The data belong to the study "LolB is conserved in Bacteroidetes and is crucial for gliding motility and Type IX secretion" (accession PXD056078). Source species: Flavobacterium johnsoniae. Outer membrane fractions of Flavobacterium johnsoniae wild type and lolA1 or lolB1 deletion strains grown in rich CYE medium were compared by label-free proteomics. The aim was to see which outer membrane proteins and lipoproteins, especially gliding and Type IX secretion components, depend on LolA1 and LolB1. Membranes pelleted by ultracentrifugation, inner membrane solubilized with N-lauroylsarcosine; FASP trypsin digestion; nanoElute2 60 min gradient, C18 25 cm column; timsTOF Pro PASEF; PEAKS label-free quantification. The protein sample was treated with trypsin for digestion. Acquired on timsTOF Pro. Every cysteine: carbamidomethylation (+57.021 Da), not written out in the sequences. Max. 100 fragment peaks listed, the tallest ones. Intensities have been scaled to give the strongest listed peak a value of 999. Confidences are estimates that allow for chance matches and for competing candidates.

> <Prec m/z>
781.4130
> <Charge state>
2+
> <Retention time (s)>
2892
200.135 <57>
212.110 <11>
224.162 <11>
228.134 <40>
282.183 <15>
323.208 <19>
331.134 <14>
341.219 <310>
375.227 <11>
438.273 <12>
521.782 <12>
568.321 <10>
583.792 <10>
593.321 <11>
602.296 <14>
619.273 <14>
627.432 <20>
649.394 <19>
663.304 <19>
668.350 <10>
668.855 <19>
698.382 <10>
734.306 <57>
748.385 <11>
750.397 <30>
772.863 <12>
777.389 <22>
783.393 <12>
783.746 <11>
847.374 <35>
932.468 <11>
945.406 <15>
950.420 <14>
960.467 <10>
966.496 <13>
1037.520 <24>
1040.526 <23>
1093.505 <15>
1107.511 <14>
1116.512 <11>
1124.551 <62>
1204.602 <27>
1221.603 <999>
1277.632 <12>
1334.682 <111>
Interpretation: NLIPSATDFDIIDK [near certain, 99%]
Mods: none
Molecular formula: C70H112N16O24
Calculated mass: 1560.8035 Da
Mass error: +5.1 ppm
Share of listed intensity explained: 75%
Neutral mass: 1560.811 Da
Stretches of unproven order: N1-L2, T7-D8, F9-I11, I12-K14
Explained peaks:
y11	1221.603
b3	341.219
y12	1334.682
y10	1124.551
b2	228.134
y6	750.397
y9	1037.520
b3-H2O	323.208
y10-NH3	1107.511
y11-H2O++	602.296
PSATDF internal	619.273
y8	966.496
b4	438.273
y3	375.227